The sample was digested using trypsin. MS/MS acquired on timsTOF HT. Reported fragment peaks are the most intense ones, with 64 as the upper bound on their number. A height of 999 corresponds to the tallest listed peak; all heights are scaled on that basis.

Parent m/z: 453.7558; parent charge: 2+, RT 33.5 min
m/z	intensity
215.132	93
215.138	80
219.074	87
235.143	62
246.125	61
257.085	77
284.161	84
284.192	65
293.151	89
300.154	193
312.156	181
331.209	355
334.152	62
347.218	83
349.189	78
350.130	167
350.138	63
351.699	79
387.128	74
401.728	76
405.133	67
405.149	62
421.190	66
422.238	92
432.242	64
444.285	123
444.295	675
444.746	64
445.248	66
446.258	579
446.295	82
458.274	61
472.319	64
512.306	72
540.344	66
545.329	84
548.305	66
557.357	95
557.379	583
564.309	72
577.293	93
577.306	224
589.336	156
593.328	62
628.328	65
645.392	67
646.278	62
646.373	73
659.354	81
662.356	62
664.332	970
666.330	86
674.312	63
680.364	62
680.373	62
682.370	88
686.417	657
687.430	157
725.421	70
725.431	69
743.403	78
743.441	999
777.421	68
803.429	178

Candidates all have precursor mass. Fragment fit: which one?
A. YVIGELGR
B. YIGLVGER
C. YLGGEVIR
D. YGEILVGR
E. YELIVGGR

Option D.

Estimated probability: 99%
Fragment assignments:
743.441  y7+
444.295  y4+
686.417  y6+
557.379  y5+
331.209  y3+
300.154  int. GEI
725.431  y7-H2O+
445.248  precursor-NH3++
540.344  y5-NH3+
444.746  precursor-H2O++
350.138  b3+